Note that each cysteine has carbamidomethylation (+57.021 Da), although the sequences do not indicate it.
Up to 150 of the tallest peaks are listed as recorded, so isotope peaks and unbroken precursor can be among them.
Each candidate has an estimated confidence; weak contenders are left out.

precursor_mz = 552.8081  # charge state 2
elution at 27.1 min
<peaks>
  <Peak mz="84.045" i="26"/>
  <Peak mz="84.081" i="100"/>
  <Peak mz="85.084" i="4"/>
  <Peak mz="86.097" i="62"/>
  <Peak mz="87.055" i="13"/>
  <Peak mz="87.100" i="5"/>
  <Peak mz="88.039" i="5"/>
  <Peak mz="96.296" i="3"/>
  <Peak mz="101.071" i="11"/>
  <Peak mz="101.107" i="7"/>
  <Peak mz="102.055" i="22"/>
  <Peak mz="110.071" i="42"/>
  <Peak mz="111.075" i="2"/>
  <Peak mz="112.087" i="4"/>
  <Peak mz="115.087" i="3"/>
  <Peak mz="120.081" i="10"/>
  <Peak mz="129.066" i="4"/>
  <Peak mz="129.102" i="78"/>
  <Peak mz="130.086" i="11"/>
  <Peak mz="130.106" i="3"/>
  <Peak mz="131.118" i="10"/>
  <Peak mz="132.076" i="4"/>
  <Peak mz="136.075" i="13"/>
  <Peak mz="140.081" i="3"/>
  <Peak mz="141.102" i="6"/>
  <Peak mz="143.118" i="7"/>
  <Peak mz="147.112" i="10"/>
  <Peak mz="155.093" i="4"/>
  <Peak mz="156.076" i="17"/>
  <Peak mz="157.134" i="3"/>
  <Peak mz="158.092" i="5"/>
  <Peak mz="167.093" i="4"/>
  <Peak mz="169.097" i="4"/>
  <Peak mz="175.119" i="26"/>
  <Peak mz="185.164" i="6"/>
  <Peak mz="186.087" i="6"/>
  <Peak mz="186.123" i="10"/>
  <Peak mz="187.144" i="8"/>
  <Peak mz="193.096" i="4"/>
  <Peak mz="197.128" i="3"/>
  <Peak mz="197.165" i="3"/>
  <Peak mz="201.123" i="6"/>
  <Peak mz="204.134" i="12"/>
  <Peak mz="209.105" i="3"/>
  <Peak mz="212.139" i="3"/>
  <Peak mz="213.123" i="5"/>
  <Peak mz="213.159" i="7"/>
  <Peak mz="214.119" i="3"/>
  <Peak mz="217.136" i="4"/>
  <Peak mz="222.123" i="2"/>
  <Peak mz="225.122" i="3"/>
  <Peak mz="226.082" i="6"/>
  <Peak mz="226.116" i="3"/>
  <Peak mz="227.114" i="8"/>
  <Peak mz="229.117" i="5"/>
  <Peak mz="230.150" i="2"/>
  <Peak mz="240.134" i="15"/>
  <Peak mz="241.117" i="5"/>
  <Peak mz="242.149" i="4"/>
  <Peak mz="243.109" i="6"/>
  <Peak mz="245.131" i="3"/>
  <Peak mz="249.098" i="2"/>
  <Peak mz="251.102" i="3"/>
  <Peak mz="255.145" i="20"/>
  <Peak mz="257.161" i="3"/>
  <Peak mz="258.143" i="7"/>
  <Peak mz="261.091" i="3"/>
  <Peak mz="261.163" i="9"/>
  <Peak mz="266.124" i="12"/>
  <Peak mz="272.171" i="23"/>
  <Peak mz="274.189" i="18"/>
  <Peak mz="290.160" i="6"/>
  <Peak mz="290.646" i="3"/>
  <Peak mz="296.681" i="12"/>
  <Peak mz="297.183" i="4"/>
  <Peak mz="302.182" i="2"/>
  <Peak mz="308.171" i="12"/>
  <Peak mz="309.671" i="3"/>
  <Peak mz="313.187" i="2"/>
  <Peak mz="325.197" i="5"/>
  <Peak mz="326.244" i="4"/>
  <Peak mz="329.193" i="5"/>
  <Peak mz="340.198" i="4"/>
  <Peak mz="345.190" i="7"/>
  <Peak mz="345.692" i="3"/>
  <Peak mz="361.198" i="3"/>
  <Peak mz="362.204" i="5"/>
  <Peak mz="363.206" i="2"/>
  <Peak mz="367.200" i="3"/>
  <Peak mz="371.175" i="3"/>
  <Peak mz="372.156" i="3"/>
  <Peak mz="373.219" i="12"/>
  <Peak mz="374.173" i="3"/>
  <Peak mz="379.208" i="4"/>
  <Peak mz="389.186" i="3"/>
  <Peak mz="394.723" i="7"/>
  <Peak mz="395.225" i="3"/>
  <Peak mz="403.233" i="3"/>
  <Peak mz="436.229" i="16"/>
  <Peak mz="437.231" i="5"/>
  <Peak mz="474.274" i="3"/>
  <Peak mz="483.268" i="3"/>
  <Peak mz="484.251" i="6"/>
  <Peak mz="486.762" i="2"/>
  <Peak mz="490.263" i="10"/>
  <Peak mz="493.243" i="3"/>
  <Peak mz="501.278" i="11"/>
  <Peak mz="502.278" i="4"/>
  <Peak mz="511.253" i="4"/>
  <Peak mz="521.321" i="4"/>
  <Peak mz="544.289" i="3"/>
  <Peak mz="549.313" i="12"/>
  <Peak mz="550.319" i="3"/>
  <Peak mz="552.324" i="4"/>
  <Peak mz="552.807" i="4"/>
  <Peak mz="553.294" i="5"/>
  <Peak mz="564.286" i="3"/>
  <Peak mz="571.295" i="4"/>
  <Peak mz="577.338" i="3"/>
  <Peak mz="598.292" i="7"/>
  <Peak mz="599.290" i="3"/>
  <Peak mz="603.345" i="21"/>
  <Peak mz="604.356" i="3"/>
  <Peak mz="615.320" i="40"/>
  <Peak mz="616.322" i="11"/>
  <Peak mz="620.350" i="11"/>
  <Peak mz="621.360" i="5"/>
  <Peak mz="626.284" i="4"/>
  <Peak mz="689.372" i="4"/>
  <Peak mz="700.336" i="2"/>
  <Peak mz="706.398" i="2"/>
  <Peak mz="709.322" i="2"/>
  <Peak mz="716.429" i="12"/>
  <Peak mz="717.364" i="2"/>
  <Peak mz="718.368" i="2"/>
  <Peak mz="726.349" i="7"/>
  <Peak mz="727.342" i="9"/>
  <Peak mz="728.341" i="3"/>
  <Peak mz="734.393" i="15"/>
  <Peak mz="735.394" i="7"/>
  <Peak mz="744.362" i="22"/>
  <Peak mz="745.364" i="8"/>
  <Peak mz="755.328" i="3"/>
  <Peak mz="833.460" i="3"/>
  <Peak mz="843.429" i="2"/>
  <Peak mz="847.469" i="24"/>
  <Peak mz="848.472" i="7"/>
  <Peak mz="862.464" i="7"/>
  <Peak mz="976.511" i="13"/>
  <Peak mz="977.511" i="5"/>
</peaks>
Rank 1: KEMIISEVR
Confidence: confident
Competing matches: nothing close
Modifications: none
Monoisotopic mass: 1103.6009 Da
Matched intensity: 33%
Bond coverage: 8 of 8
Species: Escherichia coli
Neutral mass: 1103.602 Da
Annotation:
* 84.081 = immonium K-NH3
* 86.097 = immonium L/I
* 84.045 = immonium E-H2O
* 175.119 = y1
* 847.469 = y7
* 102.055 = immonium E
* 603.345 = y5
* 274.189 = y2
* 240.134 = b2-H2O
* 976.511 = y8
* 716.429 = y6
* 490.263 = y4
* 848.472 = y7+i
* 258.143 = b2
* 101.107 = a1
* 241.117 = b2-NH3
* 158.092 = y1-NH3
* 977.511 = y8+i
* 87.100 = immonium L/I+i
* 112.087 = immonium R-NH3
* 552.807 = parent^2
* 85.084 = immonium K-NH3+i
* 403.233 = y3
* 389.186 = b3
* 257.161 = y2-NH3
* 544.289 = parent-NH3^2
* 372.156 = b3-NH3
* 371.175 = b3-H2O
* 374.173 = internal EMI
* 230.150 = a2

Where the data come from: Biological source: Escherichia coli. Proteolysis was carried out with trypsin. Tandem mass spectra were obtained on Q Exactive by means of HCD fragmentation.